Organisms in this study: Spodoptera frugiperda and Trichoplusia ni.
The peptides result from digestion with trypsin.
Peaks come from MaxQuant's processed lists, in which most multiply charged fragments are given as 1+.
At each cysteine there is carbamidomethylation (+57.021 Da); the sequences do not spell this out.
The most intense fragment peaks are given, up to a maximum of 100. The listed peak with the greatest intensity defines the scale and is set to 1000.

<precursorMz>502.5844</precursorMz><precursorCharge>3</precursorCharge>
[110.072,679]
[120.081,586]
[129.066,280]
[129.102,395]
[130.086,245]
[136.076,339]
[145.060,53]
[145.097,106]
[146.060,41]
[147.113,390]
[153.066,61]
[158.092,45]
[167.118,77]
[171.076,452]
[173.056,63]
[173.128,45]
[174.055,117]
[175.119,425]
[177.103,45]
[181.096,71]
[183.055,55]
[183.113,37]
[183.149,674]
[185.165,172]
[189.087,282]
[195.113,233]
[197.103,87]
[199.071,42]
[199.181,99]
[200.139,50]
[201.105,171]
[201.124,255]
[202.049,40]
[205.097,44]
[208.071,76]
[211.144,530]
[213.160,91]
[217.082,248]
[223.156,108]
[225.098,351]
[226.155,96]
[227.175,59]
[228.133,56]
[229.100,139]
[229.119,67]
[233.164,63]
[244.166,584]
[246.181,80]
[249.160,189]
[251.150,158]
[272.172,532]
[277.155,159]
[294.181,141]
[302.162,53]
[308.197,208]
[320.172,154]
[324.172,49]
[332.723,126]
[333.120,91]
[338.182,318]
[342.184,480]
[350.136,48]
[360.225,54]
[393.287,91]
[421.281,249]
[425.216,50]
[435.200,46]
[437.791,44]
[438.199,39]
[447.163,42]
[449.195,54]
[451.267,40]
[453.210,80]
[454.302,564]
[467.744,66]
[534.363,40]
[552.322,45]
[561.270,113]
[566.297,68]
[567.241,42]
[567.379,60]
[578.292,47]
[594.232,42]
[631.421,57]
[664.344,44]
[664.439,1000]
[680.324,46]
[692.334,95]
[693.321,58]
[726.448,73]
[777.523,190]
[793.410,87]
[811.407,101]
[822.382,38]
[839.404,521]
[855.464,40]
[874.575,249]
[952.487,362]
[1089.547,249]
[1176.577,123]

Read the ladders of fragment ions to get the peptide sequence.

From precursor m/z 502.5844 and charge 3+, the neutral mass comes to 1504.731 Da.

Stepping through the y ions from the C-terminus, beginning from water plus a proton (19.018):
y1 147.113: +128.095 = K
y2 246.181: +99.068 = V
y3 360.225: +114.044 = N
y ion 578.292: +218.067 = a gap that could be A + M(+15.99), or M + S
y ion 692.334: +114.042 = N
y ion 839.404: +147.070 = F
y ion 952.487: +113.083 = L/I
y ion 1089.547: +137.060 = H
y ion 1176.577: +87.030 = S
Final y -> MH+: 329.16 = an unassigned stretch

So far the sequence reads [gap 329.16]SHLFN[gap 218.067]NVK, with masses in place of the unread parts. Mass does not tell L from I, so L stands for either.

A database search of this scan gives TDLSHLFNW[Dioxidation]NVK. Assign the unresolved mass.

329.16: TDL, 329.159 by calculation
218.067: W[Dioxidation], 218.069 by calculation
The whole peptide comes to 1504.731 Da, against 1504.731 measured.

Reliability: 0.90
What each peak is:
H immonium: 110.072
F immonium: 120.081
y6: 839.404
y1-H2O: 129.102
y1: 147.113
y7: 952.487
internal-LSH: 338.182
a2: 189.087
y8: 1089.547
b2: 217.082
y1-NH3: 130.086
internal-LSH-H2O: 320.172
y9: 1176.577
y4-NH3: 561.270
y5: 692.334
y2: 246.181
internal-DLSH: 453.210
y3: 360.225
y4: 578.292
b11²⁺: 680.324
b2-H2O: 199.071
internal-NW[Dioxidation]N: 447.163
internal-FNW[Dioxidation]N: 594.232
internal-LSHL: 451.267
y6-NH3: 822.382